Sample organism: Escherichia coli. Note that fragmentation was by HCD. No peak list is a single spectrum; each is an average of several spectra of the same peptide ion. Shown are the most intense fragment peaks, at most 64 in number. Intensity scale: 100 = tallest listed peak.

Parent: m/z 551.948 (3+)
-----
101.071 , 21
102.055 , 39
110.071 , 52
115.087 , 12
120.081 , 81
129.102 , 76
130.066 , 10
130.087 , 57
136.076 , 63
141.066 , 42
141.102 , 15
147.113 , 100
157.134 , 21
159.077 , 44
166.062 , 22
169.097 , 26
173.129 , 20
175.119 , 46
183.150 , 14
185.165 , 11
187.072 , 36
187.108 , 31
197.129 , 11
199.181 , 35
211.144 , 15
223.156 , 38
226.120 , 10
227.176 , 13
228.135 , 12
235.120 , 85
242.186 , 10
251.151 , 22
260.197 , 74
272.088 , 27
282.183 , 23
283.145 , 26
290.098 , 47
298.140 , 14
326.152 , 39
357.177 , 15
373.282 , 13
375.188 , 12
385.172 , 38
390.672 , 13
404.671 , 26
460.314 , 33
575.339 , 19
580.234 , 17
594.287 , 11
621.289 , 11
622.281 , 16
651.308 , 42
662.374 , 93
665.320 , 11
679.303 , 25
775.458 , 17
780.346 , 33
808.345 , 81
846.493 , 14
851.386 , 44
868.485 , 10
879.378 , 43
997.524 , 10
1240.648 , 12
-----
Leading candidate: ADVQGSVEAISDSLLK with a sodium ion in place of a proton (+21.982 Da); the site is not settled
Confidence: 0.99
Organism: Escherichia coli
Matched peaks: 147.113 [y1]; 260.197 [y2]; 373.282 [y3]; 460.314 [y4]; 575.339 [y5]; 662.374 [y6]; 775.458 [y7]; 846.493 [y8]; 997.524 [y9]; 1240.648 [y12]; 187.072 [b2]; 808.345 [b8]; 879.378 [b9]; 129.102 [y1-H2O]; 130.087 [y1-NH3]; 242.186 [y2-H2O]; 159.077 [a2]; 780.346 [a8]; 851.386 [a9]; 272.088 [int(SDS-H2O)]; 290.098 [int(SDS)]; 101.071 [imm(Q)]